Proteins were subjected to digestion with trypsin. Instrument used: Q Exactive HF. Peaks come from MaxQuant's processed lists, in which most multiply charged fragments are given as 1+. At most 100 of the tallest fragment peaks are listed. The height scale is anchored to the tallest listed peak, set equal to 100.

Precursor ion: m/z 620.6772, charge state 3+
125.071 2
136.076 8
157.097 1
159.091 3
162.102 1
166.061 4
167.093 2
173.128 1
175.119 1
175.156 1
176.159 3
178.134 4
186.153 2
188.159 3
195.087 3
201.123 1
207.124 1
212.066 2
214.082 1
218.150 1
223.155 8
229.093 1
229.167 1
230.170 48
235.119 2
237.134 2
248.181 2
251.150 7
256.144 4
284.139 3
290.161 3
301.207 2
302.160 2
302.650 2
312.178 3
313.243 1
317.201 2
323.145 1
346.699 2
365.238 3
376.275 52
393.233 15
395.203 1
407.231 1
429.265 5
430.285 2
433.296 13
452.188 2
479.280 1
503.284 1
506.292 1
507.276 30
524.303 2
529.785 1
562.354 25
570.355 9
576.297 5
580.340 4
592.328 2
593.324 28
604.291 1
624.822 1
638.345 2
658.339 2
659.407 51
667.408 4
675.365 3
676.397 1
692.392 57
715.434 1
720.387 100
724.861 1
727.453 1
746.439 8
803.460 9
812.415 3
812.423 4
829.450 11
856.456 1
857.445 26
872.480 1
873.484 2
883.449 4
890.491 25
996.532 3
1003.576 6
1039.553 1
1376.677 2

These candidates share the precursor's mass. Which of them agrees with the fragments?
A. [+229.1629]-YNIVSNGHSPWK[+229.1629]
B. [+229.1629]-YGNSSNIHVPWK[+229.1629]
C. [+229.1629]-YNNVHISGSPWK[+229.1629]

Final answer: C, [+229.1629]-YNNVHISGSPWK[+229.1629]. Counting the matched b and y ions gives 6 for A, 4 for B and 11 for C.

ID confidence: 0.99
Ions assigned:
b4	720.387
a4	692.392
y1	376.275
y3	659.407
cleaved tag	230.170
b2	507.276
a3	593.324
b5	857.445
y6	890.491
y2	562.354
b1	393.233
a5	829.450
y5	803.460
Imm-Y	136.076
y4	746.439
internal HI-CO	223.155
internal HI	251.150
y7	1003.576
internal PW-CO	256.144
a1	365.238
internal PW	284.139
Imm-W	159.091
internal VH	237.134
internal HISG	395.203
internal IS	201.123
b3-NH3	604.291
a2	479.280
y6-H2O	872.480
internal IS-CO	173.128
internal NN	229.093
b7-H2O	1039.553